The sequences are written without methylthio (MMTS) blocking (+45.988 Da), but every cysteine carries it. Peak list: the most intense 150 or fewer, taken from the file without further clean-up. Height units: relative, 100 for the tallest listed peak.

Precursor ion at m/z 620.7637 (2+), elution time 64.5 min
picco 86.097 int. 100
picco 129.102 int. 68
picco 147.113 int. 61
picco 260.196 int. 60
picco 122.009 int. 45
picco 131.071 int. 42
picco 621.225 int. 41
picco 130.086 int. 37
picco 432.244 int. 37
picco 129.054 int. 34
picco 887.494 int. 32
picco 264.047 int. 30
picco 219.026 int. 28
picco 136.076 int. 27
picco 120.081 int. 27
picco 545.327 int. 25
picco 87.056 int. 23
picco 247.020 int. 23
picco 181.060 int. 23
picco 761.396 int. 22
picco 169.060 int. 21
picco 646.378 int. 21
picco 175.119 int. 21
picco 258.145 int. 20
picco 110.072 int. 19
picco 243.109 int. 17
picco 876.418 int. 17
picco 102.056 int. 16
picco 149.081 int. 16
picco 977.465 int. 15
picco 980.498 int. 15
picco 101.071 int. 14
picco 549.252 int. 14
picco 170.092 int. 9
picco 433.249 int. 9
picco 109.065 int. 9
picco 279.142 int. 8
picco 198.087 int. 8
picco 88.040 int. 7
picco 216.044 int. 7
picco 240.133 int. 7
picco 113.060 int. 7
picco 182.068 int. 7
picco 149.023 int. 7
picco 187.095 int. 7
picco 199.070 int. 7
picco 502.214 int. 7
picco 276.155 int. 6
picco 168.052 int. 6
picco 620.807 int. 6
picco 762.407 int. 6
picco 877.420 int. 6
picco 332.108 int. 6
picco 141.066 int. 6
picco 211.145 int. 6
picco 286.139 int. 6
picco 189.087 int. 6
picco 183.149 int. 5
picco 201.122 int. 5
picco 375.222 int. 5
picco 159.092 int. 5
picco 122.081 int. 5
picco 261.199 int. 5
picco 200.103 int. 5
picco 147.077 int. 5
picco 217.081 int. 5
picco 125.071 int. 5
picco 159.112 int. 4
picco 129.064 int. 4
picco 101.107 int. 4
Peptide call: CNTDDTIGDLK, probability 0.99
Formula: C48H81N13O21S2; Error: +1.4 ppm; Intensity explained: 52%; Backbone bonds with an ion: 9 of 10; Protein match: Ubiquitin-like protein 5 (UBL5, Q9BZL1); Position in protein: 18-28; Observed mass: 1239.513 Da; Order not fixed by the main ion series: C1-N2
Fragment matches: 86.097 -> Imm-L/I | 87.056 -> Imm-N | 88.040 -> Imm-D | 101.107 -> Imm-K | 122.009 -> a1 | 129.102 -> y1-H2O | 130.086 -> y1-NH3 | 147.113 -> y1 | 189.087 -> TD-CO internal | 199.070 -> TD-H2O internal | 217.081 -> TD internal | 247.020 -> b2-NH3 | 260.196 -> y2 | 261.199 -> y2 13C | 264.047 -> b2 | 286.139 -> IGD internal | 332.108 -> TDD internal | 375.222 -> y3 | 432.244 -> y4 | 433.249 -> y4 13C | 545.327 -> y5 | 646.378 -> y6 | 761.396 -> y7 | 876.418 -> y8 | 877.420 -> y8 13C | 977.465 -> y9

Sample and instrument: Origin (species): Homo sapiens. Sample details: material: nuclear extract of leukemia cells; extract: BRD4 immunopurification, on-bead digest. The enzyme used for digestion was trypsin. Tandem mass spectra were obtained on Q Exactive by means of HCD fragmentation.